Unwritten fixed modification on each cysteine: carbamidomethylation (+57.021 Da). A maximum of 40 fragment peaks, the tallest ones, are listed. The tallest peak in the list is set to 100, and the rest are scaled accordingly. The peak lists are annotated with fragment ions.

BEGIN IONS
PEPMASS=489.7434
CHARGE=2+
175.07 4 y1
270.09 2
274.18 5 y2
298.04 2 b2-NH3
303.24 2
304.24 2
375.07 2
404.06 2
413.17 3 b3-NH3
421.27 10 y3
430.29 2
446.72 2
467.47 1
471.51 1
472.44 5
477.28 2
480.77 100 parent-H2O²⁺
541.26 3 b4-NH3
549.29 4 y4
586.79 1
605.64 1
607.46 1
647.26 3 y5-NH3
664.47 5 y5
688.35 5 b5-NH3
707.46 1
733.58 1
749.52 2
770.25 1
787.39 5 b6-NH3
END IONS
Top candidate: QWDQFVR - 99%
PTMs: none
Chemical formula: C45H63N13O12
Monoisotopic mass: 977.4719 Da
Backbone bonds with an ion: 5 of 6
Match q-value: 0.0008
Stretches of unproven order: Q1-W2

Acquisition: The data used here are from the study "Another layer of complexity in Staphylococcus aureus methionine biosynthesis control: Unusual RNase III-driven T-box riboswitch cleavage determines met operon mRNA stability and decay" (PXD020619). The origin of the sample is Staphylococcus aureus subsp. aureus str. Newman. Sample details: strain: Newman; material: cells; medium: chemically defined medium without methionine; treatment: methionine addition after methionine deprivation; dose: 10 mM methionine. Enzyme: trypsin. Fragment tolerance: 0.5 m/z.